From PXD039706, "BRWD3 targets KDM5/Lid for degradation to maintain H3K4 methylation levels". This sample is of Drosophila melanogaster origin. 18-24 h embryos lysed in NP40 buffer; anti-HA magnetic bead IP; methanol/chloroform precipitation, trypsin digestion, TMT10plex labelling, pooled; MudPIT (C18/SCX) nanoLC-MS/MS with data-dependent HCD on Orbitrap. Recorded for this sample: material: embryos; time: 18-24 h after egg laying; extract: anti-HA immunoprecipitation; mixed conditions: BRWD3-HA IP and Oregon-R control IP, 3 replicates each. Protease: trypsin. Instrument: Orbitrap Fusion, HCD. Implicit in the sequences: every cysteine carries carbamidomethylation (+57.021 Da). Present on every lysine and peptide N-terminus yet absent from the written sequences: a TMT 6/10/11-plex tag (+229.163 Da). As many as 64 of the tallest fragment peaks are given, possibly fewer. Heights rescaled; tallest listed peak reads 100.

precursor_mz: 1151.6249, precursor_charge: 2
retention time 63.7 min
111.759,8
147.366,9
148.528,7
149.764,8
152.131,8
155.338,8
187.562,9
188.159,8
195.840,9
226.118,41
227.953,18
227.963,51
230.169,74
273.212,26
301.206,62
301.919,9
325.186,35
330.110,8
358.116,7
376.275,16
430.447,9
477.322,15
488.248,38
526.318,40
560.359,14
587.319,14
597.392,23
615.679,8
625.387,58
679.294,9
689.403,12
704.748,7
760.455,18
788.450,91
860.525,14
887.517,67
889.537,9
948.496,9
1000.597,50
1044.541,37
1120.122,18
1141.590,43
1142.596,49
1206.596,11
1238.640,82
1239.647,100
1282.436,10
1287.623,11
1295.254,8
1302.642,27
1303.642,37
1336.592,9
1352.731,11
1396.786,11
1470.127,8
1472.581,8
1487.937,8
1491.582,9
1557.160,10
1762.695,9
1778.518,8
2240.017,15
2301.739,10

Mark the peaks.
376.275 (y(1) +K), 477.322 (y(2) +T), 1302.642 (y(9)), 301.206 (b(1) +A), 526.318 (b(3) +PQ), 625.387 (b(4) +V), 788.450 (b(5) +Y), 887.517 (b(6) +V), 1000.597 (b(7) +L), 560.359 (y(3)-CH4SO), 689.403 (y(4)-CH4SO), 1044.541 (y(7)-CH4SO), 1141.590 (y(8)-CH4SO), 1238.640 (y(9)-CH4SO), 273.212 (a(1)), 597.392 (a(4)), 760.455 (a(5)), 325.186 (int. PQV), 488.248 (int. PQVY), 587.319 (int. PQVYV), 679.294 (int. PPPEEE), 230.169 (whole tag), 1142.596 (y(8)-CH4SO M+1), 1239.647 (y(9)-CH4SO M+1), 1303.642 (y(9) M+1)

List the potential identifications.
APQVYVLPPPEEEM[Oxidation]TK
Certainty: very strong, 99%
Other possibilities: none

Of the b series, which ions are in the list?
b1, b3, b4, b5, b6 and b7.